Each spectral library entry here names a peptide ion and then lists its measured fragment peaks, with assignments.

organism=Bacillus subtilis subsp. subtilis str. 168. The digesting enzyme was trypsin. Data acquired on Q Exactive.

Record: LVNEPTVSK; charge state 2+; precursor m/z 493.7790
123.375 = 2; 129.103 = 17 = y1-H2O; 130.086 = 4 = y1-NH3; 147.113 = 12 = y1; 150.988 = 12;
157.133 = 96; 169.996 = 2; 171.149 = 18; 175.119 = 4; 181.097 = 4;
181.946 = 2; 185.129 = 58; 185.165 = 100 = a2; 187.144 = 20; 192.069 = 5;
199.144 = 7; 200.103 = 3; 213.160 = 20 = b2; 215.135 = 2; 216.097 = 4;
224.041 = 21; 226.083 = 3; 228.133 = 7; 234.144 = 7 = y2; 239.150 = 5;
239.175 = 5; 244.093 = 9; 249.099 = 4; 258.110 = 5; 258.144 = 6;
267.108 = 15; 275.170 = 6; 284.196 = 11; 297.972 = 7; 298.174 = 5 = int. PTV;
327.204 = 5 = b3; 329.147 = 3; 332.952 = 2; 346.210 = 9; 357.174 = 2;
380.193 = 16; 403.991 = 6; 422.004 = 4; 475.250 = 8; 511.332 = 3;
515.376 = 2; 523.253 = 3; 531.312 = 32 = y5; 585.297 = 4; 586.284 = 9;
603.311 = 13; 642.342 = 3 = y6-H2O; 660.354 = 6 = y6; 702.376 = 23; 756.381 = 4 = y7-H2O;
757.368 = 5 = y7-NH3; 774.397 = 53 = y7; 801.447 = 37; 838.888 = 2; 873.471 = 3 = y8;
933.940 = 3
Reliability: confident

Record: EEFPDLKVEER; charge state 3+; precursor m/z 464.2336
102.055 = 5 = a1; 103.055 = 4; 104.017 = 3; 120.081 = 100 = immonium F; 129.066 = 3;
129.102 = 37; 130.086 = 4; 136.076 = 35; 141.102 = 2; 147.058 = 5;
147.113 = 9; 153.066 = 5; 159.058 = 2; 159.113 = 7; 167.081 = 3;
171.077 = 51; 175.119 = 15 = y1; 185.092 = 6; 187.108 = 2; 192.069 = 2;
195.077 = 7; 197.127 = 2; 201.124 = 4; 213.087 = 31; 217.135 = 4;
219.080 = 41; 221.128 = 3; 223.009 = 2; 224.041 = 10; 229.064 = 3;
231.098 = 6 = a2; 235.144 = 8; 241.082 = 5 = b2-H2O; 242.187 = 3; 245.130 = 2;
247.075 = 13; 249.124 = 2; 274.102 = 4; 288.203 = 4; 294.127 = 4;
294.181 = 8; 303.214 = 8; 304.161 = 14 = y2; 326.170 = 3 = int. PDL; 329.181 = 3 = y8+++;
330.687 = 2 = y5++; 360.155 = 3 = int. FPD; 361.026 = 2; 387.227 = 4 = y6++; 403.159 = 2;
433.204 = 8 = y3; 452.250 = 6; 485.184 = 2; 532.274 = 26 = y4; 549.272 = 3;
550.258 = 4; 567.278 = 31; 645.349 = 2; 646.331 = 7; 660.371 = 11 = y5;
680.363 = 20; 773.451 = 11 = y6; 888.480 = 18 = y7; 985.532 = 13 = y8
Reliability: confident

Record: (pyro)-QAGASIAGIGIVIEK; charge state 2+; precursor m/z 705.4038
110.072 = 11; 120.081 = 33; 121.490 = 4; 122.071 = 4; 129.103 = 19 = y1-H2O;
130.087 = 9 = y1-NH3; 136.076 = 9; 141.066 = 14 = int. AS-H2O; 143.118 = 9 = int. GI-CO; 147.113 = 19 = y1;
159.077 = 8 = int. AS; 171.113 = 9 = int. GI; 173.129 = 17 = int. SI-CO; 175.119 = 9; 183.076 = 11 = b2;
185.165 = 5; 187.145 = 4; 198.087 = 17 = int. GAS-H2O; 201.124 = 11 = int. SI; 211.772 = 6;
211.796 = 5; 212.103 = 9 = a3; 215.140 = 5; 216.098 = 11 = int. GAS; 228.135 = 5 = int. GIG;
240.097 = 6 = b3; 258.144 = 21 = y2-H2O; 270.181 = 13 = int. GIV; 276.155 = 25 = y2; 283.141 = 51 = a4;
309.120 = 5; 311.134 = 85 = b4; 311.171 = 4; 313.222 = 7; 329.182 = 8 = int. GASI;
341.221 = 8; 352.160 = 5; 380.156 = 100 = b5-H2O; 383.266 = 4 = int. IGIV; 384.260 = 7;
389.240 = 29 = y3; 391.958 = 4; 398.167 = 58 = b5; 412.250 = 9; 440.285 = 8;
465.243 = 15; 483.252 = 7 = a6; 483.327 = 9; 488.308 = 27 = y4; 493.239 = 32 = b6-H2O;
511.248 = 11 = b6; 511.324 = 7; 564.270 = 5 = b7-H2O; 582.286 = 10 = b7; 601.387 = 4 = y5;
624.401 = 9; 639.307 = 10 = b8; 658.418 = 47 = y6; 771.488 = 6 = y7; 828.517 = 57 = y8;
899.559 = 91 = y9; 1012.629 = 11 = y10; 1099.671 = 8 = y11; 1236.534 = 4
Reliability: confident

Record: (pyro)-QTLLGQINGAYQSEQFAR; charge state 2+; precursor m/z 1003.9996
110.072 = 10; 120.081 = 41 = immonium F; 129.102 = 8; 136.076 = 7 = immonium Y; 147.113 = 4;
171.112 = 5; 175.119 = 19 = y1; 183.113 = 8; 186.087 = 5; 187.107 = 5;
197.128 = 4; 200.140 = 57; 201.086 = 5; 202.083 = 5; 213.087 = 9 = b2;
215.139 = 4; 219.150 = 11; 228.135 = 40; 246.157 = 4 = y2; 247.144 = 15;
258.108 = 5; 262.119 = 17; 284.124 = 9; 289.162 = 16; 299.172 = 8 = int. LGQ;
304.161 = 6; 308.161 = 5 = b3-H2O; 317.107 = 6; 326.173 = 5 = b3; 360.228 = 10;
361.187 = 5; 375.203 = 30; 411.260 = 6 = a4; 439.256 = 15 = b4; 473.310 = 5;
489.246 = 19; 496.276 = 6 = b5; 543.291 = 4; 560.288 = 8; 588.319 = 17;
614.326 = 21; 624.337 = 5 = b6; 737.370 = 6 = y6; 761.392 = 7; 832.434 = 5;
865.418 = 5 = y7; 1020.458 = 4; 1028.486 = 9 = y8; 1096.531 = 5; 1099.525 = 6 = y9;
1156.547 = 10 = y10; 1180.513 = 7; 1189.009 = 16; 1189.493 = 12; 1202.533 = 6;
1270.580 = 29 = y11; 1383.663 = 7 = y12; 1391.135 = 5; 1469.620 = 14; 1539.734 = 6;
2006.968 = 28; 2421.062 = 100; 2633.150 = 18; 2781.174 = 11
Reliability: confident

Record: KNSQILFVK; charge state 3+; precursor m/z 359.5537
105.070 = 24; 108.872 = 6; 114.868 = 8; 120.081 = 48 = immonium F; 129.102 = 54 = y1-H2O;
130.086 = 39 = y1-NH3; 147.113 = 100 = y1; 149.059 = 16; 150.989 = 7; 156.972 = 6;
157.718 = 6; 163.075 = 8; 174.135 = 7; 179.756 = 6; 185.164 = 18;
185.283 = 7; 210.346 = 7; 210.363 = 16; 210.381 = 13; 212.218 = 26;
213.159 = 7; 219.149 = 20; 221.128 = 20; 243.913 = 7; 246.181 = 19 = y2;
261.160 = 20 = int. LF; 393.250 = 23 = y3; 441.205 = 8 = b4-NH3; 442.290 = 7; 458.236 = 11 = b4;
470.309 = 23; 493.665 = 7; 506.336 = 8 = y4; 519.831 = 7; 850.668 = 7
Reliability: confident

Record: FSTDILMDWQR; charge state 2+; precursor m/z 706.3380
102.055 = 3; 103.055 = 7; 104.053 = 4 = immonium M; 110.071 = 3; 111.058 = 3;
120.081 = 100 = immonium F; 129.102 = 13; 130.086 = 5; 136.076 = 9; 138.092 = 9;
143.118 = 4; 147.112 = 8; 159.077 = 3; 159.092 = 6 = immonium W; 162.091 = 8;
171.076 = 5; 171.112 = 10; 173.006 = 3; 173.129 = 3; 175.120 = 25 = y1;
183.112 = 4; 187.145 = 13; 189.102 = 6; 195.067 = 3; 201.124 = 15 = int. DI-CO;
207.113 = 23 = a2; 215.140 = 4; 217.078 = 5; 217.099 = 7 = b2-H2O; 229.118 = 6 = int. DI;
233.165 = 4; 235.108 = 23 = b2; 284.160 = 4; 286.103 = 5 = int. STD-H2O; 286.148 = 4 = y2-NH3;
304.114 = 12 = int. STD; 305.013 = 5; 312.155 = 8 = int. TDI-H2O; 318.145 = 6 = b3-H2O; 330.168 = 3 = int. TDI;
342.203 = 5 = int. DIL; 417.201 = 5 = int. STDI; 433.167 = 4 = b4-H2O; 451.181 = 14 = b4; 489.256 = 33 = y3;
536.267 = 6; 579.753 = 3; 604.283 = 18 = y4; 632.365 = 3; 735.323 = 46 = y5;
795.436 = 4; 848.409 = 69 = y6; 961.482 = 24 = y7; 1076.509 = 15 = y8; 1177.568 = 19 = y9;
1264.585 = 6 = y10
Reliability: confident